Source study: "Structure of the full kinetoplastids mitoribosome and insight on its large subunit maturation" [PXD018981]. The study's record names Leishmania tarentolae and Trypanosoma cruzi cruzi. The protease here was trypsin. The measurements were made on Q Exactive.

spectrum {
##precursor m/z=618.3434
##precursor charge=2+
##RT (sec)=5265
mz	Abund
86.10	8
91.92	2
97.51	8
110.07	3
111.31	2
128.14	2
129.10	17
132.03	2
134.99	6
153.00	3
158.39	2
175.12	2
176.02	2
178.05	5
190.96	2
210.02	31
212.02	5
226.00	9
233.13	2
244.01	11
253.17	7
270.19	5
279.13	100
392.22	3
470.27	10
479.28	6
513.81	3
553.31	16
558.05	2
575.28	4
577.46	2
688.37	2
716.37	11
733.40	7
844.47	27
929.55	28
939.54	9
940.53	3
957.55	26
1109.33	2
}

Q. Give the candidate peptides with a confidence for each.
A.
  LRPADYKIPY (confidence 0.99)

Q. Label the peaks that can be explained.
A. 86.10 immonium L/I | 253.17 b2-NH3 | 270.19 b2 | 279.13 y2 | 392.22 y3 | 470.27 b8-H2O²⁺ | 479.28 b8²⁺ | 553.31 b5 | 575.28 internal-PADYK | 688.37 internal-PADYKI | 716.37 b6 | 844.47 b7 | 929.55 a8 | 939.54 b8-H2O | 940.53 b8-NH3 | 957.55 b8

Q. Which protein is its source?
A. Uncharacterized protein (C3747_33g76, A0A2V2X350, Trypanosoma cruzi), residues 32 to 41; it is shared, with other genes numbering 2.

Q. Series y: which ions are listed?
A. y2 and y3.

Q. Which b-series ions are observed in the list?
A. b2, b5, b6, b7 and b8.